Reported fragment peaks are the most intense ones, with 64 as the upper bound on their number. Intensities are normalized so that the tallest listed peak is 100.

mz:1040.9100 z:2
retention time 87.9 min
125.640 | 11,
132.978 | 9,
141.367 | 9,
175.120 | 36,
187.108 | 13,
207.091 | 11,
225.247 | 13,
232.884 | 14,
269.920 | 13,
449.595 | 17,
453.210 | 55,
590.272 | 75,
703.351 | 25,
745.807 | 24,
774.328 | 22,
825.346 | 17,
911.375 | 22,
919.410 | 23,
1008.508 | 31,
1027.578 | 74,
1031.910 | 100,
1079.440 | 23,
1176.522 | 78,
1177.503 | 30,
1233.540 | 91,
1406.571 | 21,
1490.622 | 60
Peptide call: EMGDTGPC(+57.02)GPC(+57.02)SEIHYDR
Estimated confidence: confident, 99%
Elemental formula: C83H125N25O32S3; Calculated mass: 2079.8085 Da; Mass error: -1.4 ppm; Explained intensity: 64%; Protein's organism: Homo sapiens; Residues the ladder does not order: E1-T5, P7-C8, C11-E13, Y16-D17
Peak identities:
ion	m/z
y1	175.120
y3	453.210
y4	590.272
y5	703.351
y12(2+)	745.807
y13(2+)	774.328
parent-18(2+)	1031.910
y8	1079.440
y9	1176.522
y10	1233.540
y12	1490.622

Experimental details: The sample comes from Homo sapiens. Conditions of this sample: strain: HEK293T; material: cells; method: Q Exactive, data-dependent MS/MS. Frag. method: HCD.